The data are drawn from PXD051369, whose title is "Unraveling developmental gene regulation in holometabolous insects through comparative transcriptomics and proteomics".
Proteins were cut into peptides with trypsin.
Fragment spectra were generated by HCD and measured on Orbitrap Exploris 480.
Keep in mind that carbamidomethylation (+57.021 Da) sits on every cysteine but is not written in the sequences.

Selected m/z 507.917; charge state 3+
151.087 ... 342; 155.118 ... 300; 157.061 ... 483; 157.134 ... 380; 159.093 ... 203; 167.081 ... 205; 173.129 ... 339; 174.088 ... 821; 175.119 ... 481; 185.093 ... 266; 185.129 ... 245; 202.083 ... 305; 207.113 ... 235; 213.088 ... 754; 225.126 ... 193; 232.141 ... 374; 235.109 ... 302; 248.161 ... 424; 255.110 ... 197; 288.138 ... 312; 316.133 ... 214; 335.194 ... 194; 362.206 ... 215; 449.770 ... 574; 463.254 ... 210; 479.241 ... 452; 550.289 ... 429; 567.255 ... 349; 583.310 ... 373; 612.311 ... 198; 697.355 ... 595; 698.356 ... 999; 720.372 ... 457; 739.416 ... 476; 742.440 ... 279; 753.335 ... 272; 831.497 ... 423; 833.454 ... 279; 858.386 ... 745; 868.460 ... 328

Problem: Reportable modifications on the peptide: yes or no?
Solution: No, there is none to report.

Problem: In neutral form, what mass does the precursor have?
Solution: M = (m/z − 1.00728) × 3 = 1520.729 Da.

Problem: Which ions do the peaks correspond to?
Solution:
248.16 y2
335.19 y3
583.31 y5
720.37 y6
833.45 y7
612.31 y10++
202.08 b2
159.09 y3-H2O++
174.09 a2

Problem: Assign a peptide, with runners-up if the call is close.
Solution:
1) NSPDFQIHTFSTK [confident, 99%]

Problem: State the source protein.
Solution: KETTIN (Bmkettin, Q8T103), residues 4455 to 4467.

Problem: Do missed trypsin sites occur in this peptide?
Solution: Zero.

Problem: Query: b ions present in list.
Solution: b2.

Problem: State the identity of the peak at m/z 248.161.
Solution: The identity of the m/z 248.161 peak is y2: the last 2 residues (TK), charge 1+.